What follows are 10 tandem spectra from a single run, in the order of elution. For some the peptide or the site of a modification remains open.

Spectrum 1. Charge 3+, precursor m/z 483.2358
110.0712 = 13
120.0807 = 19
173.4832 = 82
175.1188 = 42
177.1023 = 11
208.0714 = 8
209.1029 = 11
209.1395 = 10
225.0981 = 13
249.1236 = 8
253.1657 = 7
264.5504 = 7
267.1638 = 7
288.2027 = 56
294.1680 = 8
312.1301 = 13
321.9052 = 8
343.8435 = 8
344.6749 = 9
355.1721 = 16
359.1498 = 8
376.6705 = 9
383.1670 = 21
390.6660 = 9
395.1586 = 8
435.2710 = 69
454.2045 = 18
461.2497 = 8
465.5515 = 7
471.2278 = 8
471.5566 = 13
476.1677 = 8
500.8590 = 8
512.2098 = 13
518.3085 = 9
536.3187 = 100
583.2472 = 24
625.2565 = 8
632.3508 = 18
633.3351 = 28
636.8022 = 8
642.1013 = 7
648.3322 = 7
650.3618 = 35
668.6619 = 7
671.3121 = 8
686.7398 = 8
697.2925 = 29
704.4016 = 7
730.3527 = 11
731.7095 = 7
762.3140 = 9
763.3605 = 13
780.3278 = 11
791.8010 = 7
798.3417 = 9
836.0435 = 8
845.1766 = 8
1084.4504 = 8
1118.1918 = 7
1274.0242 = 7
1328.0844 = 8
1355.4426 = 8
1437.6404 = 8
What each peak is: 175.1188 is y1 +R | 288.2027 is y2 +L | 435.2710 is y3 +F | 536.3187 is y4 +T | 650.3618 is y5 +N | 383.1670 is b4 | 454.2045 is b5 +A | 583.2472 is b6 +E | 697.2925 is b7 +N | 798.3417 is b8 +T | 518.3085 is y4-H2O | 632.3508 is y5-H2O | 633.3351 is y5-NH3 | 636.8022 is y11-NH3++ | 780.3278 is b8-H2O | 390.6660 is b8-H2O++ | 355.1721 is a4 | 209.1029 is internal HA | 225.0981 is internal SH | 249.1236 is internal TF | 312.1301 is internal SSH | 110.0712 is Imm-H | 120.0807 is Imm-F
Best candidate: ASSHAENTNTFLR
Chance of being right: 0.99
Runners-up: n/a

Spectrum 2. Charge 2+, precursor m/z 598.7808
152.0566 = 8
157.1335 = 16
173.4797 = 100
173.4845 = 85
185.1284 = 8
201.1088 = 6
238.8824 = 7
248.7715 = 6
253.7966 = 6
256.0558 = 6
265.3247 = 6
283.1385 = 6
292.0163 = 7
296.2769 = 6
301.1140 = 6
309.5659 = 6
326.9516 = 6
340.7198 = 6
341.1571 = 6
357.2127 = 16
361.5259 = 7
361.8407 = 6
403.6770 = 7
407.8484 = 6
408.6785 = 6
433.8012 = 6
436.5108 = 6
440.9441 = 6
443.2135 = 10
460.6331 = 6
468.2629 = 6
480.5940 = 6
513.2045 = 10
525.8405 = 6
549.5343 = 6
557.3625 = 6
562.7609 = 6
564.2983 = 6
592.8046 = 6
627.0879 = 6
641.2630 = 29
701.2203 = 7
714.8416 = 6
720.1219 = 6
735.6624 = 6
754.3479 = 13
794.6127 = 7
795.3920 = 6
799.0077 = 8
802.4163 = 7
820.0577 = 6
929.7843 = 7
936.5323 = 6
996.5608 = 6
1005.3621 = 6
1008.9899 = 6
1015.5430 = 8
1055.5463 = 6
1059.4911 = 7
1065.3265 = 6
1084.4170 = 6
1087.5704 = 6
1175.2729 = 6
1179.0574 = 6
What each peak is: 341.1571 is y3 +QGH | 513.2045 is y5 +GD | 641.2630 is y7 +GA | 754.3479 is y8 +I | 185.1284 is b2 +AL | 443.2135 is b4 +EE | 157.1335 is a2
Best candidate: ALEEIGAGDQGH
Chance of being right: 0.80
Runners-up: n/a

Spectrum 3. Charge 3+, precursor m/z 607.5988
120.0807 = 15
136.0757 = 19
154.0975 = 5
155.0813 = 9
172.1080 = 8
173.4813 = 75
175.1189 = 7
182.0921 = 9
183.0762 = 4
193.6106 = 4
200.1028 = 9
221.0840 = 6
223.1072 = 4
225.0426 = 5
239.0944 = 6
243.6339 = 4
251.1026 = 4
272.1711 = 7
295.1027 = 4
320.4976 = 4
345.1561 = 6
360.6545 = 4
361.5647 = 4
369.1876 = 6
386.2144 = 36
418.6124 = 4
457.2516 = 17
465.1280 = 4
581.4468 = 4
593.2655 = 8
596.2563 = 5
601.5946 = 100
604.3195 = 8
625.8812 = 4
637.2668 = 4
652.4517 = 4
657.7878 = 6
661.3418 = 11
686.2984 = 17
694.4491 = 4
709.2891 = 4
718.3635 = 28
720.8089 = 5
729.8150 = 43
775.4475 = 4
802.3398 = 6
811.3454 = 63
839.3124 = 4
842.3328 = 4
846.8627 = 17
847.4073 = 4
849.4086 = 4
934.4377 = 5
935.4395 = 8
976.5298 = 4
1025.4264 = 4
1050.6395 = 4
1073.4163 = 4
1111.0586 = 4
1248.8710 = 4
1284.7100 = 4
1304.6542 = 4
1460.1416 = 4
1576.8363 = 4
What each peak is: 175.1189 is y1 +R | 386.2144 is y3 +PN | 193.6106 is y3++ | 457.2516 is y4 +A | 604.3195 is y5 +F | 661.3418 is y6 +G | 718.3635 is y7 +G | 847.4073 is y8 +E | 934.4377 is y9 +S | 657.7878 is y12++ +E[+21.9819]TQ | 686.2984 is y13++ +G | 729.8150 is y14++ +S | 811.3454 is y15++ +Y | 846.8627 is y16++ +A | 200.1028 is b2 +QA | 369.1876 is y3-NH3 | 720.8089 is y14-H2O++ | 802.3398 is y15-H2O++ | 182.0921 is b2-H2O | 183.0762 is b2-NH3 | 345.1561 is b3-H2O | 172.1080 is a2 | 601.5946 is precursor-H2O+++ | 223.1072 is internal YS-CO | 251.1026 is internal YS | 120.0807 is Imm-F | 136.0757 is Imm-Y
Best candidate: QAYSGETQSEGGFAPNR with a sodium ion in place of a proton (+21.982 Da); the site is not settled
Chance of being right: 0.90
Runners-up: n/a

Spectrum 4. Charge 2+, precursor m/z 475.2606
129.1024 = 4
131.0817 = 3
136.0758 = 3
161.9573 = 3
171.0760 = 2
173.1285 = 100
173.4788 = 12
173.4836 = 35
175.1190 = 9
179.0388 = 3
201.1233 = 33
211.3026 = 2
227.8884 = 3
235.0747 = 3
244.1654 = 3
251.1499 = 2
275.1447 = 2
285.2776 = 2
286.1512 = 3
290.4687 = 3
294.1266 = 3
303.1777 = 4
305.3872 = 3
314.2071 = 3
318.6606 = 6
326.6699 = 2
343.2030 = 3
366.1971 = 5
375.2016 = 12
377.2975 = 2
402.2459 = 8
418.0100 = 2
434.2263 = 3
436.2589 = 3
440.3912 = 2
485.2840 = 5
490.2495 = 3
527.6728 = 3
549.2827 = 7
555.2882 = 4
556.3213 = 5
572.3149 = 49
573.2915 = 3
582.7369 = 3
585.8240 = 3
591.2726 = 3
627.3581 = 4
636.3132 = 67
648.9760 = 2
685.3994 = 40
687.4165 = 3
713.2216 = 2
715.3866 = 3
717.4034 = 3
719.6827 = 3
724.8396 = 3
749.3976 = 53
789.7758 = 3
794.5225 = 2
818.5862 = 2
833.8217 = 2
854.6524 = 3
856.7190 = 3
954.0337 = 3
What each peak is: 175.1190 is y1 +R | 303.1777 is y2 +Q | 402.2459 is y3 +V | 549.2827 is y4 +M[+15.9949] | 275.1447 is y4++ | 636.3132 is y5 +S | 318.6606 is y5++ | 749.3976 is y6 +I | 375.2016 is y6++ | 201.1233 is b2 +SL | 314.2071 is b3 +I | 286.1512 is y2-NH3 | 485.2840 is y4-CH4SO | 572.3149 is y5-CH4SO | 685.3994 is y6-CH4SO | 343.2030 is y6-CH4SO++ | 366.1971 is y6-H2O++ | 173.1285 is a2 | 235.0747 is internal SM[+15.9949]
Best candidate: SLISM[+15.9949]VQR
Chance of being right: 0.99
Runners-up: n/a

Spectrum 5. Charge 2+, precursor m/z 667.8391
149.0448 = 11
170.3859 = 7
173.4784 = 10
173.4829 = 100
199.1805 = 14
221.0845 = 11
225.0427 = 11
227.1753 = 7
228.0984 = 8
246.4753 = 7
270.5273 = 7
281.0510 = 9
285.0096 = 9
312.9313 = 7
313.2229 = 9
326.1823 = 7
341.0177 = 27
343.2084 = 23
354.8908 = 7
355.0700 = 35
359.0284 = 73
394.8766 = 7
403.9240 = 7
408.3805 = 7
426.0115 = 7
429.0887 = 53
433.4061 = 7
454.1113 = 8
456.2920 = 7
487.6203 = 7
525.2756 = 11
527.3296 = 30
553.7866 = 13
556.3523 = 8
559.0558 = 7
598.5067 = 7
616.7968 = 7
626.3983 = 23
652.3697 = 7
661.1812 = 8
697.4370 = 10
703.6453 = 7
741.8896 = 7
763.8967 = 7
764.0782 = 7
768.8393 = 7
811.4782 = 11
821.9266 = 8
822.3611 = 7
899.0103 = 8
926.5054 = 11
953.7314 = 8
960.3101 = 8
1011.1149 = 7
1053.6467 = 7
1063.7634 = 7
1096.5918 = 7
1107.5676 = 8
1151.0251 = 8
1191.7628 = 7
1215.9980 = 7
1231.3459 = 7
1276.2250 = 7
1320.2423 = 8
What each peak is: 343.2084 is y3 +PAR | 456.2920 is y4 +L | 527.3296 is y5 +A | 626.3983 is y6 +V | 697.4370 is y7 +A | 811.4782 is y8 +N | 926.5054 is y9 +D | 326.1823 is y3-NH3 | 228.0984 is b3-H2O
Best candidate: STGYDNAVALPAR
Chance of being right: 0.99
Runners-up: n/a

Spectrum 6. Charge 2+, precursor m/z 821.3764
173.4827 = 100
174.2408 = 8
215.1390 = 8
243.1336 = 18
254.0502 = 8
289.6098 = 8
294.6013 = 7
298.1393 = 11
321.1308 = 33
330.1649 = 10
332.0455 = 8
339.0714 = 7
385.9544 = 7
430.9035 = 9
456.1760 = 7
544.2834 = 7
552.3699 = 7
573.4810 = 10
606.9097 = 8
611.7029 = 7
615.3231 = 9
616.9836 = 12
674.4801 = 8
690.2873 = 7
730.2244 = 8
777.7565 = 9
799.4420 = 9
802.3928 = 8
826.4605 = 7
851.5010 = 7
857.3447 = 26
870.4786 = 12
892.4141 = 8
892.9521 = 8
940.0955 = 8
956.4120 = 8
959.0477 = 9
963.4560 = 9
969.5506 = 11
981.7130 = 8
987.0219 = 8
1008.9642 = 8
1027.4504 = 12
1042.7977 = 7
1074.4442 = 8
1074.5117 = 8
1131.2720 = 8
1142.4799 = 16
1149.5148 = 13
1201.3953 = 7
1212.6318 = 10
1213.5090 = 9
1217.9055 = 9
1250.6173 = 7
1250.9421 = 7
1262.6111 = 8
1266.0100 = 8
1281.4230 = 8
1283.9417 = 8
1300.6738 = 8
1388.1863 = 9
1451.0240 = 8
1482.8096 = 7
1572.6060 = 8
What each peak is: 857.3447 is y7 | 956.4120 is y8 +V | 1027.4504 is y9 +A | 1142.4799 is y10 +D | 1213.5090 is y11 +A | 892.4141 is y8-CH4SO | 963.4560 is y9-CH4SO | 1149.5148 is y11-CH4SO | 298.1393 is b3-H2O
Best candidate: VSELADAVEDM[+15.9949]YGAR
Chance of being right: 0.90
Runners-up: n/a

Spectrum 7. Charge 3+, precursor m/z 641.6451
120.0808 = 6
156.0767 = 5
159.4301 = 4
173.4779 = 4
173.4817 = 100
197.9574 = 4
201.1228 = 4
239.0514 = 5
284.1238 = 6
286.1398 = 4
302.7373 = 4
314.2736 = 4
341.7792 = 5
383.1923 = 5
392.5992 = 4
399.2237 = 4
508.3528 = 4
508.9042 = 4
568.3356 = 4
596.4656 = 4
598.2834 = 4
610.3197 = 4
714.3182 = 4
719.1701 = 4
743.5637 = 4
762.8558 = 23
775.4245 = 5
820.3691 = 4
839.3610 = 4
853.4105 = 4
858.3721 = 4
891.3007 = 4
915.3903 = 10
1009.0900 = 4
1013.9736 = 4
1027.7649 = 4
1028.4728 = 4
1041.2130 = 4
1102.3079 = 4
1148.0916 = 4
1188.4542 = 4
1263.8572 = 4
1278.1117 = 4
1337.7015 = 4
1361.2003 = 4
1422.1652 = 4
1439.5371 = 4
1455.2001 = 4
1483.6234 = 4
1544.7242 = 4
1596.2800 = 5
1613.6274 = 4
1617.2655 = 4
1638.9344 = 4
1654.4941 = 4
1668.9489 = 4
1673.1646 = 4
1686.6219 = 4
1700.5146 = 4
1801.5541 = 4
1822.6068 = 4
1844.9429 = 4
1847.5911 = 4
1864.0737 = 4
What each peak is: 156.0767 is y1 +H | 714.3182 is y7 | 858.3721 is y9 +GS | 915.3903 is y10 +G | 1028.4728 is y11 +I | 762.8558 is y16++ | 820.3691 is y17++ +D | 399.2237 is b4
Best candidate: LGLDPADVNIGGSSN[+0.9840]GNGKH
Chance of being right: 0.45
Runners-up: LGLDPADVNIGGSSNGN[+0.9840]GKH 0.40
The site of the modification is ambiguous.

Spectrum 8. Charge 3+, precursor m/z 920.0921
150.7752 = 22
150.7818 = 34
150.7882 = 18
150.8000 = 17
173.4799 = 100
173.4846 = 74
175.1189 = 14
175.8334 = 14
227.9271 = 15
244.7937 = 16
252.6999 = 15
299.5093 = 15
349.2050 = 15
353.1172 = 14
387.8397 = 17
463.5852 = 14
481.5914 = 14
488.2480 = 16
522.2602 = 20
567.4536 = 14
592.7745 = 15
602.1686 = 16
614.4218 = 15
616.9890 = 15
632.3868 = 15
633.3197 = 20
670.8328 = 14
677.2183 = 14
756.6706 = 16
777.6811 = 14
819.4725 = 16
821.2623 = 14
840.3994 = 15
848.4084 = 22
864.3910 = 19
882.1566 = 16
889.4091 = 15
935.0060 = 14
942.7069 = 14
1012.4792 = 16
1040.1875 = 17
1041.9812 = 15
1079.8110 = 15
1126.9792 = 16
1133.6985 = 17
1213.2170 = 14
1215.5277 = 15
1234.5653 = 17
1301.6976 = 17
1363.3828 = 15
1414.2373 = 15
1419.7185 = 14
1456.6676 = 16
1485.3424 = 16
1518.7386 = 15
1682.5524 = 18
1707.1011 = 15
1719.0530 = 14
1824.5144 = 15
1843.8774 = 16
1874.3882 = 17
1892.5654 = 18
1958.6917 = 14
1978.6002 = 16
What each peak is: 175.1189 is y1 +R | 633.3197 is y5 | 848.4084 is y7 +NT | 1215.5277 is y10 +GM[+15.9949]Y | 864.3910 is y16++ | 670.8328 is b12++ | 1012.4792 is b8-H2O
Best candidate: KFEVYSFEGPGVAMGM[+15.9949]YNTEESIR picked at isotope +1
Chance of being right: 0.80
Runners-up: n/a

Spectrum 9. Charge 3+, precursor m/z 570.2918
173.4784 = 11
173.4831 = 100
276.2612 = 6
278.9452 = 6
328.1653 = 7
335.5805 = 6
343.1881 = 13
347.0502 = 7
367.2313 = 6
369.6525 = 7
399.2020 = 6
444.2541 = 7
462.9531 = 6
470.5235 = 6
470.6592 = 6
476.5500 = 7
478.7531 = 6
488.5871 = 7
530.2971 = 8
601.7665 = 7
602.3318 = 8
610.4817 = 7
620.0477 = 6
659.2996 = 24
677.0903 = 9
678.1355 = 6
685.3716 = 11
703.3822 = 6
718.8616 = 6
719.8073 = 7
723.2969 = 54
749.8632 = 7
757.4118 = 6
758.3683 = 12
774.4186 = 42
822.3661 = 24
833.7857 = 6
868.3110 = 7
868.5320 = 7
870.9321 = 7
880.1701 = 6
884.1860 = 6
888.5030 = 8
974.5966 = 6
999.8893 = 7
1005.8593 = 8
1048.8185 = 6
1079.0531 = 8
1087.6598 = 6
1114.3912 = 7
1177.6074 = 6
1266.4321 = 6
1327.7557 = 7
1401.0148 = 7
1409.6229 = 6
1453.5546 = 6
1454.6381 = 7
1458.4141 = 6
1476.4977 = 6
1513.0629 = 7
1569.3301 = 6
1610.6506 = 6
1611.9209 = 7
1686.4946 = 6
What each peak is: 723.2969 is y6 | 822.3661 is y7 +V | 749.8632 is y13++ | 602.3318 is b5 | 703.3822 is b6 +T | 774.4186 is b7 +A | 659.2996 is y6-CH4SO | 758.3683 is y7-CH4SO | 685.3716 is b6-H2O | 530.2971 is internal PFTAI
Best candidate: PIFPFTAIVGQDEM[+15.9949]K
Chance of being right: 0.90
Runners-up: n/a

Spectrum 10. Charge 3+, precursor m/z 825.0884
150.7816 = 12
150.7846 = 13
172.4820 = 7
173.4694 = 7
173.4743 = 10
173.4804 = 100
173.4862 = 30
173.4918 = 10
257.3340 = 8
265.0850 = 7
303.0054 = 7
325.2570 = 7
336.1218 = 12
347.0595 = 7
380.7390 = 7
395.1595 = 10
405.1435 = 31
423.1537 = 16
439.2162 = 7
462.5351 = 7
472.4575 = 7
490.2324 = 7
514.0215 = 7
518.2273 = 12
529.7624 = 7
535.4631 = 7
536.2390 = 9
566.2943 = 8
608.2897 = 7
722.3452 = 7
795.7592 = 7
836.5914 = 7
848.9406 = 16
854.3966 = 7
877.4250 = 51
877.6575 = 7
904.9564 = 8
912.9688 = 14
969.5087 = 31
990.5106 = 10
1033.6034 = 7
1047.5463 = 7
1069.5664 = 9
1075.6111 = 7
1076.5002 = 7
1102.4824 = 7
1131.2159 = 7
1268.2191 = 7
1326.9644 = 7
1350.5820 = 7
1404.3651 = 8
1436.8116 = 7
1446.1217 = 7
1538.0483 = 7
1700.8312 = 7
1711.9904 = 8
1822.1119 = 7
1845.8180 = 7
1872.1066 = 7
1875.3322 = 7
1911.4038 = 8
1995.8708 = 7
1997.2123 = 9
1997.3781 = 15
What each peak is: 608.2897 is y6 | 877.4250 is y9 +PTA | 439.2162 is y9++ | 990.5106 is y10 +I | 848.9406 is y16++ | 912.9688 is y17++ +Q | 969.5087 is y18++ +L | 1069.5664 is y20++ +SI | 265.0850 is b2 +IC[+47.9847] | 336.1218 is b3 +A | 423.1537 is b4 +S | 536.2390 is b5 +I | 405.1435 is b4-H2O | 518.2273 is b5-H2O | 395.1595 is a4
Best candidate: IC[+47.9847]ASILQLLDDHLIPTASTGESK
Chance of being right: 0.40
Runners-up: n/a

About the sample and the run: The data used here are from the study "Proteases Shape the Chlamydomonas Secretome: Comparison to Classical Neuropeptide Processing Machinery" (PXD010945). The origin of the sample is Chlamydomonas reinhardtii. Sample details: material: soluble secretome of mating gametes; extract: SDS-PAGE gel slice, tryptic digest. Digestion of the proteins employed trypsin. Data were collected with HCD fragmentation on Orbitrap Fusion.